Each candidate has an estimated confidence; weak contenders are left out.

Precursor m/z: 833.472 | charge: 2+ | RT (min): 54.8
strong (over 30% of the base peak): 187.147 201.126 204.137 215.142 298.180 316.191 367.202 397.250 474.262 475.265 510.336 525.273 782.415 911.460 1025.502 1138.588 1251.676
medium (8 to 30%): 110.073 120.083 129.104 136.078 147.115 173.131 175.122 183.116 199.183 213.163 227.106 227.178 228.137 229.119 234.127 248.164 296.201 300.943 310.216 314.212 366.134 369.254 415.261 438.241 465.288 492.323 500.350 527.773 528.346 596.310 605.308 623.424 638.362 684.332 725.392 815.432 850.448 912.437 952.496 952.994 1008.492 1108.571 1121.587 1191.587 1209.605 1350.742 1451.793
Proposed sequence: TLTVLLNEGSLSAYGK (confidence 0.99)
Modifications: none
Elemental formula: C74H124N18O25
Monoisotopic mass: 1664.8985 Da
Intensity explained: 73%
Bond coverage: 14 of 15
Taxon: Carnobacterium maltaromaticum
Observed mass: 1664.929 Da
Peak assignments: 129.104 -> y(1)-H2O, 136.078 -> imm Y, 147.115 -> y(1), 173.131 -> internal TV-CO, 183.116 -> internal TV-H2O, 187.147 -> a(2), 199.183 -> internal LL-CO, 201.126 -> internal TV, 204.137 -> y(2), 213.163 -> internal VL, 215.142 -> b(2), 227.178 -> internal LL, 228.137 -> internal LN, 296.201 -> internal LTV-H2O, 298.180 -> b(3)-H2O, 314.212 -> internal LTV, 316.191 -> b(3), 367.202 -> y(3), 397.250 -> b(4)-H2O, 415.261 -> b(4), 438.241 -> y(4), 500.350 -> a(5), 510.336 -> b(5)-H2O, 525.273 -> y(5), 528.346 -> b(5), 623.424 -> b(6)-H2O, 638.362 -> y(6), 725.392 -> y(7), 782.415 -> y(8), 911.460 -> y(9), 1025.502 -> y(10), 1138.588 -> y(11), 1251.676 -> y(12), 1350.742 -> y(13), 1451.793 -> y(14)

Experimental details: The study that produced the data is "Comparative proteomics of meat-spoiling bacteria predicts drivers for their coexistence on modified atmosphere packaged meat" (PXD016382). Recorded for this sample: material: bacterial cells; medium: meat simulation medium; time: exponential growth phase. Proteins were digested with trypsin. Acquisition details: instrument Q Exactive HF-X, fragmentation HCD.